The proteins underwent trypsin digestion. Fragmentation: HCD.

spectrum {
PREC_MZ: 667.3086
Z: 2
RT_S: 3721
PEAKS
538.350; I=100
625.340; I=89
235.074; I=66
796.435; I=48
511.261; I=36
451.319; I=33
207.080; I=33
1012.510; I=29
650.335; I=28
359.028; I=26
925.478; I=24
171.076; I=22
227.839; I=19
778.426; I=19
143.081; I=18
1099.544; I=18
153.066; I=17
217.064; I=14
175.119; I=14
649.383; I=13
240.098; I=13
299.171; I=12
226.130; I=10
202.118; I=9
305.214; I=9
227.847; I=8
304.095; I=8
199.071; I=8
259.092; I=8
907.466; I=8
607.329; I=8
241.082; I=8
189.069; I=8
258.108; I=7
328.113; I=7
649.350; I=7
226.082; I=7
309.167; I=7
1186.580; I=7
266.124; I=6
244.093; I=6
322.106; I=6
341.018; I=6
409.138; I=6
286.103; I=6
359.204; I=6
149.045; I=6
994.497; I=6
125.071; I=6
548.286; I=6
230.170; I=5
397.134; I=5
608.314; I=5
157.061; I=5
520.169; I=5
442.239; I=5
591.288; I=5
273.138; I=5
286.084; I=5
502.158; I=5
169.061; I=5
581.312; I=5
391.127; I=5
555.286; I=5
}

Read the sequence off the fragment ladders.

The precursor is at m/z 667.3086, its charge is 2+, and its neutral mass is 1332.603 Da.

From the C-terminus, the y series, with water plus one proton (19.018) as its origin:
y1 451.319: +432.301 = K(+304.21)
y2 538.350: +87.031 = S
y4 796.435: +258.085 = tentatively E + E
y5 925.478: +129.043 = E
y6 1012.510: +87.032 = S
y7 1099.544: +87.034 = S
y8 1186.580: +87.036 = S
Delta (MH+ - last y): 147.03 = M(+15.99)

For the b series, read from the N-terminus and start from a proton (1.007):
b2 235.074: +234.067 = possibly M(+15.99) + S (order not shown)
b3 322.106: +87.032 = S
b4 409.138: +87.032 = S

Sequence with mass gaps: M(ox)SSSE[258.085]SK(tmtpro).

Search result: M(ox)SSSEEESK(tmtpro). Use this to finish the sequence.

258.085 Da is EE, whose residues add up to 258.085.
Its calculated mass is 1332.604 Da, and the precursor gives 1332.603.

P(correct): 99%
Peak assignments:
* 538.350 = y2
* 235.074 = b2
* 796.435 = y4
* 451.319 = y1
* 207.080 = a2
* 1012.510 = y6
* 925.478 = y5
* 171.076 = b2-CH4SO
* 778.426 = y4-H2O
* 1099.544 = y7
* 217.064 = b2-H2O
* 649.383 = y3-H2O
* 305.214 = intact tag
* 304.095 = b3-H2O
* 259.092 = internal EE
* 907.466 = y5-H2O
* 241.082 = internal EE-H2O
* 258.108 = b3-CH4SO
* 1186.580 = y8
* 322.106 = b3
* 409.138 = b4
* 994.497 = y6-H2O
* 520.169 = b5-H2O
* 391.127 = b4-H2O